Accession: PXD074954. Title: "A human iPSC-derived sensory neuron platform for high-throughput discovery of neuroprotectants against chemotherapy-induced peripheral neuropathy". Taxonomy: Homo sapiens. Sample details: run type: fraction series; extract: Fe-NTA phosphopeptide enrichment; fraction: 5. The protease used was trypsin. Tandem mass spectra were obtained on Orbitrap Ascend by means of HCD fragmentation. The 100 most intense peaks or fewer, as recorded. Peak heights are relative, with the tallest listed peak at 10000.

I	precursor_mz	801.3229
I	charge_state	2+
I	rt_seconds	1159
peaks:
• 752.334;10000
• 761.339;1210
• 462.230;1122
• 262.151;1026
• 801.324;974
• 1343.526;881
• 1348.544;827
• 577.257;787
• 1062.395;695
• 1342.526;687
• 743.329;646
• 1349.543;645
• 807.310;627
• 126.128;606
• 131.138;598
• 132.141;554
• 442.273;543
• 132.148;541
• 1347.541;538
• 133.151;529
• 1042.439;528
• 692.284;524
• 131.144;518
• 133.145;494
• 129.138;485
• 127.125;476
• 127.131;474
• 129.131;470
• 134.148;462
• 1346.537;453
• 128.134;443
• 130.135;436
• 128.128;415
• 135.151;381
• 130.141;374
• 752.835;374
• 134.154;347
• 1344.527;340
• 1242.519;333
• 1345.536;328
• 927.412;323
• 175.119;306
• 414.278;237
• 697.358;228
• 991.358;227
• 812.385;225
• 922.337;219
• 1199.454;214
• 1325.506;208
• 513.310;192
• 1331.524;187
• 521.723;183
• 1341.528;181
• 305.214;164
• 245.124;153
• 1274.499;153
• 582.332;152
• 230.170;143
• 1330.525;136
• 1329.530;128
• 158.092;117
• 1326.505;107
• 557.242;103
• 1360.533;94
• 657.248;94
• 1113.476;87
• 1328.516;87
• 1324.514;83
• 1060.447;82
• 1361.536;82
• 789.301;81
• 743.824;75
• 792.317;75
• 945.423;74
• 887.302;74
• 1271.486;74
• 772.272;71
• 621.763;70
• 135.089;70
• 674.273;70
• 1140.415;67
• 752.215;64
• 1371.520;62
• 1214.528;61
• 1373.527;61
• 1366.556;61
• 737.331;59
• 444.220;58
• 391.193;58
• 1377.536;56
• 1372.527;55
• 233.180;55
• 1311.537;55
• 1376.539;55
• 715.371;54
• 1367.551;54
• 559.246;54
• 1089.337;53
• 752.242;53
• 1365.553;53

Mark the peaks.
175.119 y1 +R
262.151 y2 +S
391.193 y3 +E
462.230 y4 +A
577.257 y5 +D
692.284 y6 +D
807.310 y7 +D
922.337 y8 +D
1089.337 y9 +S[Phospho]
442.273 b1 +[TMTpro]-H
513.310 b2 +A
1140.415 b7
158.092 y1-NH3
245.124 y2-NH3
444.220 y4-H2O
559.246 y5-H2O
674.273 y6-H2O
789.301 y7-H2O
991.358 y9-H3PO4
1062.395 y10-H3PO4
582.332 b3-H3PO4
697.358 b4-H3PO4
812.385 b5-H3PO4
927.412 b6-H3PO4
1042.439 b7-H3PO4
521.723 b7-H3PO4++
1113.476 b8-H3PO4
557.242 b8-H3PO4++
1242.519 b9-H3PO4
621.763 b9-H3PO4++
414.278 a1
752.334 prec-H3PO4++
792.317 prec-H2O++
801.324 prec++
305.214 cleaved tag
126.128 reporter ion
127.125 reporter ion
127.131 reporter ion
128.128 reporter ion
128.134 reporter ion
129.131 reporter ion
129.138 reporter ion
130.135 reporter ion
130.141 reporter ion
131.138 reporter ion
131.144 reporter ion
132.141 reporter ion
132.148 reporter ion
133.145 reporter ion
133.151 reporter ion
134.148 reporter ion
134.154 reporter ion
135.151 reporter ion
752.835 prec-H3PO4++ M+1

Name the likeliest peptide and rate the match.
{"[TMTpro]-HAS[Phospho]DDDDAESR": "secure"}

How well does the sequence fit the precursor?
The m/z calculates to 801.3236, so the error is -0.9 ppm.